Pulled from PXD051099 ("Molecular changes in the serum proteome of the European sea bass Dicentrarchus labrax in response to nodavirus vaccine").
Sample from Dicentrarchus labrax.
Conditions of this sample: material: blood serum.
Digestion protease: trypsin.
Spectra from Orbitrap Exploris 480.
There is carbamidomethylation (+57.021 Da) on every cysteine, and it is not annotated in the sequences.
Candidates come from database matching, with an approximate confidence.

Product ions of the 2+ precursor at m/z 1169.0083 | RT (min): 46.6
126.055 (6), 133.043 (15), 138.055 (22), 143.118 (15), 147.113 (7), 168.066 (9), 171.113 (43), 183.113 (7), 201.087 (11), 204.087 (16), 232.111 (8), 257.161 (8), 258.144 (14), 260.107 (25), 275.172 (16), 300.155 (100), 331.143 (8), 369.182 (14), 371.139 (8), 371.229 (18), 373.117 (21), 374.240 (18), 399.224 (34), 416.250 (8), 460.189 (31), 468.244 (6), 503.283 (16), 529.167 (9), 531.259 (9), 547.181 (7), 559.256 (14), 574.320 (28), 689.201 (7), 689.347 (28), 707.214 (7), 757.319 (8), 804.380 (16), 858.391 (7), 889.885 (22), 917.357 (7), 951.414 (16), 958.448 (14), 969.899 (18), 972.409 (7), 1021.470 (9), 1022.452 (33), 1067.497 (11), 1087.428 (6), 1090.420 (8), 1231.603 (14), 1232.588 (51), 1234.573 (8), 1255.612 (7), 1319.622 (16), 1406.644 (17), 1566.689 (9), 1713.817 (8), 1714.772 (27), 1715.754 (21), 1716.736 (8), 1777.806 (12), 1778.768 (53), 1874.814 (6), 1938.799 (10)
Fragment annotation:
y1 +K	147.113
y2 +Q	275.172
y3 +V	374.240
y4 +E	503.283
y5 +A	574.320
y6 +N[+0.9840]	689.347
y7 +D	804.380
y8 +M[+15.9949]	951.414
y9 +A	1022.452
y11 +PI	1232.588
y12 +S	1319.622
y13 +S	1406.644
y14 +C	1566.689
y16 +PD	1778.768
y16++	889.885
y17 +C	1938.799
y17++	969.899
b2 +VA	171.113
b3 +E	300.155
b4 +V	399.224
b5 +C	559.256
y2-H2O	257.161
y2-NH3	258.144
y9-CH4SO	958.448
y12-CH4SO	1255.612
y16-CH4SO	1714.772
b10-H2O	1087.428
a2	143.118
a4	371.229
a5	531.259
int(AE)	201.087
int(VC-CO)	232.111
int(VC)	260.107
int(CPD)	373.117
int(AEVC)	460.189
int(PDCSS)	547.181
immonium C(cam)	133.043
Putative IDs:
1) VAEVCPDCSSPIAM[+15.9949]DN[+0.9840]AEVQK (near certain)
Modified residues: oxidation on M14 and deamidation on N16
Elemental formula: C94H153N25O38S3
Explained intensity: 75%
Bonds covered: 17 of 20
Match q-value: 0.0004
From protein: Cystatin fetuin-B-type domain-containing protein (A0A8P4G3X5)
Protein positions: 145-165
Species: Dicentrarchus labrax